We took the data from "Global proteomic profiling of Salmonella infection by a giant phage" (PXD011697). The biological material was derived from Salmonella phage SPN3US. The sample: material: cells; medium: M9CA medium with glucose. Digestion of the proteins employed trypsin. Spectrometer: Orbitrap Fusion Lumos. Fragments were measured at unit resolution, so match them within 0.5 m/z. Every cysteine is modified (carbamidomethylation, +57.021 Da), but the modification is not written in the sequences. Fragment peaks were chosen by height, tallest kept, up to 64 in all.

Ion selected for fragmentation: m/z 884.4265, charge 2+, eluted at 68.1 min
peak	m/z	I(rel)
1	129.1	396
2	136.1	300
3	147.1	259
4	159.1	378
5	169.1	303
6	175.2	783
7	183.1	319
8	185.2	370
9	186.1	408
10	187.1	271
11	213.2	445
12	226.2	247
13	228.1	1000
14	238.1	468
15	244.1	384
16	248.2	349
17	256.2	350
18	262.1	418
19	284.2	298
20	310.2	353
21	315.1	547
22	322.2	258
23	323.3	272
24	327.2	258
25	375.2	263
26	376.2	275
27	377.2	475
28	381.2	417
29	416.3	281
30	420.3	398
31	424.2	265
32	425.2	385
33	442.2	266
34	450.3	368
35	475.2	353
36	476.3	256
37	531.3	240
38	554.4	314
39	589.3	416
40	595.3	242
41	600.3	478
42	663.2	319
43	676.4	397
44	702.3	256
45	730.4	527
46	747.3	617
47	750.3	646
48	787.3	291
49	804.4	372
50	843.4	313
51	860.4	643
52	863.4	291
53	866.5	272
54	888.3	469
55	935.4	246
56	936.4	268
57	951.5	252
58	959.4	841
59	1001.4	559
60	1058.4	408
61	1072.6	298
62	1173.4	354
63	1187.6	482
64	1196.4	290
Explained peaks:
y1 +R	175.2
y3 +HL	425.2
y4 +E	554.4
y6 +HI	804.4
y7 +F	951.5
b2 +AN	186.1
b3 +E	315.1
y6-NH3	787.3
b2-NH3	169.1
b10-H2O	1196.4
a5	531.3
a8	936.4
Suggested sequence: ANELMEEFHIEHLR
Assignment confidence: 90%
Modifications: none
Formula: C77H118N22O24S
Calculated mass: 1766.8410 Da
Precursor error: -1.4 ppm
Share of listed intensity explained: 18%
Backbone bonds with an ion: 7 of 13
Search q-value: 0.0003
Observed mass: 1766.838 Da
Residues the ladder does not order: A1-N2, L4-E7, H9-I10, H12-L13